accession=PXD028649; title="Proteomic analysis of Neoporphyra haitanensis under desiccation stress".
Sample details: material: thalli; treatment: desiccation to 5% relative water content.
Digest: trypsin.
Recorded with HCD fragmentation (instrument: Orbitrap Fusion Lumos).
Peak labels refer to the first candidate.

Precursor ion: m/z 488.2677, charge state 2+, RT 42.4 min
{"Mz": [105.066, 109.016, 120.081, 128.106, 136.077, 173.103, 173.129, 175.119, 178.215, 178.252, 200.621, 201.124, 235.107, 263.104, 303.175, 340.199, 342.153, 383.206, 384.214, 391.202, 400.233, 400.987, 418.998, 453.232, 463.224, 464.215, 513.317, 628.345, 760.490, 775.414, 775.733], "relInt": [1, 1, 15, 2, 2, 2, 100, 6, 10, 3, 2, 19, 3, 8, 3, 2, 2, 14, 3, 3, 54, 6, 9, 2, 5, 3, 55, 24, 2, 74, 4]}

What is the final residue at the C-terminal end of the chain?
Arginine (R).

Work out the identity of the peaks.
175.119 [y1], 303.175 [y3], 400.233 [y4], 200.621 [y4(2+)], 513.317 [y5], 628.345 [y6], 775.414 [y7], 201.124 [b2], 463.224 [b4], 383.206 [y4-NH3], 173.129 [a2], 235.107 [FD-CO internal], 263.104 [FD internal], 120.081 [immonium F]

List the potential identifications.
{"SIFDIPGAR": 0.99}